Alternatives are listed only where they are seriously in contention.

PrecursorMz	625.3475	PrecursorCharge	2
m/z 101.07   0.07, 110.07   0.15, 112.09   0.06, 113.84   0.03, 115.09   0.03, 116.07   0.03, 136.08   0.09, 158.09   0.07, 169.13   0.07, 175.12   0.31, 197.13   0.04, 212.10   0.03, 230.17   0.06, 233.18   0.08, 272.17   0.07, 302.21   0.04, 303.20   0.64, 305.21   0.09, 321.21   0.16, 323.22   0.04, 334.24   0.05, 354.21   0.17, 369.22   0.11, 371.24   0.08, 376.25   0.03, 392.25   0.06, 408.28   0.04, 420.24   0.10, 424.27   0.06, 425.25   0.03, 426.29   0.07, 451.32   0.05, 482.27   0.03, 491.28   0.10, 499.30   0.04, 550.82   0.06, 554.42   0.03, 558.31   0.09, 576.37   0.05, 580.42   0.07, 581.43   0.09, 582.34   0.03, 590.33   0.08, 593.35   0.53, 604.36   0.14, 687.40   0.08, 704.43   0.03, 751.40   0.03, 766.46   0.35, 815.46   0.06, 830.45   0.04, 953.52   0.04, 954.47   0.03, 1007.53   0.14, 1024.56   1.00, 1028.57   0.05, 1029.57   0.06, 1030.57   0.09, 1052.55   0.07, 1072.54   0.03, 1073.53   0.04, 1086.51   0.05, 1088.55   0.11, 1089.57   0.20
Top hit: [TMTpro]-DALM[Oxidation]QPVR
Probability: 0.99
Other candidates: none found
Chemical formula: C47[13C]7H93N13[15N]2O16S | Calculated mass: 1248.6821 Da | Precursor error: -1.3 ppm | Intensity explained: 36% | Backbone bonds with an ion: 6 of 7 | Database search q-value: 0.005 | Organism: Homo sapiens | Observed mass: 1248.680 Da | Stretches of unproven order: P6-V7
Peak annotations:
y1 +R 175.12
y3 +PV 371.24
y4 +Q 499.30
y7 +ALM[Oxidation] 830.45
b1 +[TMTpro]-D 420.24
b2 +A 491.28
b3 +L 604.36
b4 +M[Oxidation] 751.40
y1-NH3 158.09
y3-NH3 354.21
y4-NH3 482.27
y5-CH4SO 582.34
y7-CH4SO 766.46
b4-CH4SO 687.40
b5-CH4SO 815.46
a1 392.25
a3 576.37
precursor-CH4SO 2+ 593.35
immonium Q 101.07
immonium R-NH3 112.09
tag ion 305.21

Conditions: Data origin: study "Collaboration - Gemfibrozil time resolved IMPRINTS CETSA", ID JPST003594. The sample was prepared from Homo sapiens. Experimental condition: strain: PC3; fraction: 5. Enzymatic digestion was performed using trypsin. The spectra come from Q Exactive, and fragmentation was by HCD.